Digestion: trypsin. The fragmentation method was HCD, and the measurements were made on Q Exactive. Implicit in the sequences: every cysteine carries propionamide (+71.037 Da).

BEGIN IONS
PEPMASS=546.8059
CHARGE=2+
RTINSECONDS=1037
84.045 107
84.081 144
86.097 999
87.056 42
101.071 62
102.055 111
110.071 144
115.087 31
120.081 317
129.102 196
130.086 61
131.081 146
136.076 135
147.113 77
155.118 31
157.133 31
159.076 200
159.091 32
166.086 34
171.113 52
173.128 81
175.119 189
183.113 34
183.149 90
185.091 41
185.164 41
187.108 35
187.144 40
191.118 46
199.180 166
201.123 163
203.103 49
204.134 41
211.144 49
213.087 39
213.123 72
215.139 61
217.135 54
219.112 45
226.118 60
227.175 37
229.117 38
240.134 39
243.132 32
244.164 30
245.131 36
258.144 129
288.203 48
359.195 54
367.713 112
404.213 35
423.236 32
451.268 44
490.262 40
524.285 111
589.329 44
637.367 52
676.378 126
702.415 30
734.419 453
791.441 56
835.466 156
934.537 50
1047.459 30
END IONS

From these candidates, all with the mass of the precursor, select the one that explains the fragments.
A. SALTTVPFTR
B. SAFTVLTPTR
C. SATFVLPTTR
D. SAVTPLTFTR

D, SAVTPLTFTR. Matches (b and y ions) = 4 for A, 3 for B, 3 for C and 11 for D.

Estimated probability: 0.99
Fragment assignments: immonium L/I = 86.10 | immonium F = 120.08 | a2+ = 131.08 | b2+ = 159.08 | int. AV = 171.11 | int. VT-CO = 173.13 | y1+ = 175.12 | int. VT-H2O = 183.11 | int. PL-CO = 183.15 | int. LT-CO = 187.14 | int. VT = 201.12 | int. PL = 211.14 | int. LT = 215.14 | b3-H2O+ = 240.13 | b3+ = 258.14 | b4+ = 359.20 | y6++ = 367.71 | y3+ = 423.24 | y4+ = 524.29 | y5+ = 637.37 | y6+ = 734.42 | y7+ = 835.47 | y8+ = 934.54